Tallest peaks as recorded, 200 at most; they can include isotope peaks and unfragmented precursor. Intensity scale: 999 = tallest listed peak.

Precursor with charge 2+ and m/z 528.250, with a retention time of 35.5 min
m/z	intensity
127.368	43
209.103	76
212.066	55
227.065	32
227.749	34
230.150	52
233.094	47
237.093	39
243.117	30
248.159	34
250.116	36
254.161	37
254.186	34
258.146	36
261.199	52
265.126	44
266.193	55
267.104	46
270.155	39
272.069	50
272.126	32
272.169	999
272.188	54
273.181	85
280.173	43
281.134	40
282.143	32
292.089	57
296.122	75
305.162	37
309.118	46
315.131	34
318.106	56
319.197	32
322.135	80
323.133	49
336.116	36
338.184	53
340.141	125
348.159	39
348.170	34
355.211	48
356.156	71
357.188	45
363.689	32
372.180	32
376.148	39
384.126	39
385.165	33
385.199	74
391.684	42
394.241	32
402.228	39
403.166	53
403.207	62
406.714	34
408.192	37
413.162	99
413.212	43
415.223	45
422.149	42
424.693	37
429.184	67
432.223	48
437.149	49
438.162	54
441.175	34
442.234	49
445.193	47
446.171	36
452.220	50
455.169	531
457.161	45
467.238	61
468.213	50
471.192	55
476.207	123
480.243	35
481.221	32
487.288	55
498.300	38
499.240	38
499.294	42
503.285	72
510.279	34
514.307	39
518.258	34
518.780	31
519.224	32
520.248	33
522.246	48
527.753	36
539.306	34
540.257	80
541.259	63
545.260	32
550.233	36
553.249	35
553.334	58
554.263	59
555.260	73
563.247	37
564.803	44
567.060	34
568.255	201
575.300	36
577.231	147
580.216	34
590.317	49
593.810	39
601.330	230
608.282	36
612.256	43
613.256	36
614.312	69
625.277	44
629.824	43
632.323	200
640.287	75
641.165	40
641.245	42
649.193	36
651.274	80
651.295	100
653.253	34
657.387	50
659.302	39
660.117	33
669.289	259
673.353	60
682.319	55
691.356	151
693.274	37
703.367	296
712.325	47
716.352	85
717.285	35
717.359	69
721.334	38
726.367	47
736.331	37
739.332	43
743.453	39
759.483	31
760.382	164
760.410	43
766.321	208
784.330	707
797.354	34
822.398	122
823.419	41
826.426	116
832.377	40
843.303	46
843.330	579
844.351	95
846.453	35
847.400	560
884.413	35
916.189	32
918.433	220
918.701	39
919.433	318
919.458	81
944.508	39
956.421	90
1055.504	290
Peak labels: 272.17 -> y2, 601.33 -> y5, 716.35 -> y6, 847.40 -> y7, 918.43 -> y8, 209.10 -> b2, 340.14 -> b3, 455.17 -> b4, 568.26 -> b5, 784.33 -> b7, 254.16 -> y2-H2O, 322.14 -> b3-H2O, 651.30 -> b6-H2O, 766.32 -> b7-H2O, 540.26 -> a5, 445.19 -> int. DITD, 717.36 -> y6 isotope
Candidate peptides:
1. HAMDITDPR (confidence 99%)
Mods: none; Chemical formula: C43H70N14O15S; Bond coverage: 6 of 8; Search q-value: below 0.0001; Source protein: Sideroflexin fsf1 (fsf1, O13793); Measured neutral mass: 1054.485 Da

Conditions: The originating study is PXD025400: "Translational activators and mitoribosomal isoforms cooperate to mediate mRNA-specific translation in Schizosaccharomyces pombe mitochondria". The origin of the sample is Schizosaccharomyces pombe 927. Recorded for this sample: material: mitochondria; extract: anti-cMyc immunoprecipitate. The peptides come from proteins digested with trypsin. The experiment used timsTOF Pro as its mass spectrometer.